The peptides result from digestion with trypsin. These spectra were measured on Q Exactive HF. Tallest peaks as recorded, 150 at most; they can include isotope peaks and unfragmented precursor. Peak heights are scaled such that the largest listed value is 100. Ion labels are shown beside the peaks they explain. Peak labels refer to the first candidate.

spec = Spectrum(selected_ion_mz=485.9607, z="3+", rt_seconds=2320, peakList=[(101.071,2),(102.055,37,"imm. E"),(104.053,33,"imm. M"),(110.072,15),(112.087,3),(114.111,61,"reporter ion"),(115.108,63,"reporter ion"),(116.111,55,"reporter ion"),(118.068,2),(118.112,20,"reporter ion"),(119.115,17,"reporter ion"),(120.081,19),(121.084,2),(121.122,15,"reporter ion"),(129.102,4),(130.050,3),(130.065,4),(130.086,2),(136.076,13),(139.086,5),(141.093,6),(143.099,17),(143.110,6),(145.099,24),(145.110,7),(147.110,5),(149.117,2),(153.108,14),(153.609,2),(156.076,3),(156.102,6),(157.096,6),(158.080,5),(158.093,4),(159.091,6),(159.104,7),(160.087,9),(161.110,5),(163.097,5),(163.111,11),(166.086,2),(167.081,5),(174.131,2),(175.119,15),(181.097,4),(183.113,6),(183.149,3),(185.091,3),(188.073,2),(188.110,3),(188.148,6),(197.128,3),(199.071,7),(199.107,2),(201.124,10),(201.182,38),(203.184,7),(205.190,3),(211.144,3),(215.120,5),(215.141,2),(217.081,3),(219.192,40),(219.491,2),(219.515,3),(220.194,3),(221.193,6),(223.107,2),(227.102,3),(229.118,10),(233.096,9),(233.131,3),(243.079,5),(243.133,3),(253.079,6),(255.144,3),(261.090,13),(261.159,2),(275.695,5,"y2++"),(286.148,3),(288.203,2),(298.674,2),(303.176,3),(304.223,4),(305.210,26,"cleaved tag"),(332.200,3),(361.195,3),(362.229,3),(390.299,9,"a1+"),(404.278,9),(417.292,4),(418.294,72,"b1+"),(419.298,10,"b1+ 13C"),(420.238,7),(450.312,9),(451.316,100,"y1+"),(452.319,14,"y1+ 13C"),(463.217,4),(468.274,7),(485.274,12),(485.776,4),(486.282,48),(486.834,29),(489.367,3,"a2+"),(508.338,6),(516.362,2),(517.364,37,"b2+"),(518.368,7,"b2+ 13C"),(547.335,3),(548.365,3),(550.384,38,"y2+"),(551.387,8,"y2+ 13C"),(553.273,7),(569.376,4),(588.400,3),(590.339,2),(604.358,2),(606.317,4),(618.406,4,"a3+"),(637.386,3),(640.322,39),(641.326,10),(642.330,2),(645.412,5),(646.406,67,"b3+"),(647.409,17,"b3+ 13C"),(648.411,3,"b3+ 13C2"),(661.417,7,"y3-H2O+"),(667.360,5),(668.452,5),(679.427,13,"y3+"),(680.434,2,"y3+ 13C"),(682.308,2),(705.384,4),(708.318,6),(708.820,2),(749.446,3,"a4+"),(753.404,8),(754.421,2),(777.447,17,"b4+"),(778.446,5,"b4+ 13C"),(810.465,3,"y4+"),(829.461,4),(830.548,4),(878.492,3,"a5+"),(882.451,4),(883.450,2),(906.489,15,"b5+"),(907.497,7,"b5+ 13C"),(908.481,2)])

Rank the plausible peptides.
[iTRAQ8plex]-IVEMEVK[iTRAQ8plex]
Confidence: 0.99

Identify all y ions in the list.
y1, y2, y3 and y4.

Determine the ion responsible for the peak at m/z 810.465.
The peak at m/z 810.465 is the ion y4+, which here means the last 4 residues (MEVK), charge 1+.